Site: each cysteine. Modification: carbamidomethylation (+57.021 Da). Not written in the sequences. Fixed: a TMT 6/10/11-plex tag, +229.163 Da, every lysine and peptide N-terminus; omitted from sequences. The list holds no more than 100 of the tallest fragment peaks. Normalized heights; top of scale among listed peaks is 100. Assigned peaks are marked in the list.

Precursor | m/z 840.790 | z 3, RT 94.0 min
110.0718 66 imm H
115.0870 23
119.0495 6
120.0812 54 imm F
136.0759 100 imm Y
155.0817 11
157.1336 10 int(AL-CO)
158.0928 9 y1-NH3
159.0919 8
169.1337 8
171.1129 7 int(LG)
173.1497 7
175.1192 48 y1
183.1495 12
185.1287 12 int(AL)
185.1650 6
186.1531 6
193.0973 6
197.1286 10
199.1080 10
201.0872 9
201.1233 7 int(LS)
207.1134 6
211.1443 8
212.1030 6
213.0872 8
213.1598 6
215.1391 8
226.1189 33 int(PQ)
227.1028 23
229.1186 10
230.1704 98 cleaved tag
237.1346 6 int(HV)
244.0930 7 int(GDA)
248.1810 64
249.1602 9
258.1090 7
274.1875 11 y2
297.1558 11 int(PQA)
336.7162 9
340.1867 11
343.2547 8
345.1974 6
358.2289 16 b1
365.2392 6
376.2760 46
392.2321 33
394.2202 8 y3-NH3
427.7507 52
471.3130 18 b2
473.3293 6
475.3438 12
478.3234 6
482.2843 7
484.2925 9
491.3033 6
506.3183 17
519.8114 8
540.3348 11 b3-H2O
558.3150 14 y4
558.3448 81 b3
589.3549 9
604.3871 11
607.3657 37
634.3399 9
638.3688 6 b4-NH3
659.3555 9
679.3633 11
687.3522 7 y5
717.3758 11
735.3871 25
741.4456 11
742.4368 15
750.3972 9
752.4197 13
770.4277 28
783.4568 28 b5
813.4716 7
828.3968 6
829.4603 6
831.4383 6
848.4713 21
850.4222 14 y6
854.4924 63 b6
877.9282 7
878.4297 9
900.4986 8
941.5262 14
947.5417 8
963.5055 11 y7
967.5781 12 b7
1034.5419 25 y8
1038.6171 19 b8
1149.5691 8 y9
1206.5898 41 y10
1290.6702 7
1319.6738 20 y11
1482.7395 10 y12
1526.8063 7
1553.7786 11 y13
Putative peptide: QLSPQALAYLGDALYEFHVR, probability 99%
Chemical formula: C114[13C]4H179N28[15N]O32
Monoisotopic mass: 2519.3375 Da
From protein: Mini-ribonuclease 3 (mrnC, Q31LB9)
Location: 22-41
Protein's organism: Synechococcus elongatus
Observed mass: 2519.348 Da

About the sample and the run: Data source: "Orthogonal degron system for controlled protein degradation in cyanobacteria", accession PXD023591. Species of origin: Synechococcus elongatus PCC 7942 = FACHB-805. Experimental condition: strain: PCC 7942; method: TMT labelling, nanoLC-MS/MS Q Exactive HF-X, HCD DDA; mixed conditions: uninduced, 2 h induced, 4 h induced degron system (3 replicates each). Peptides were produced with trypsin as the protease.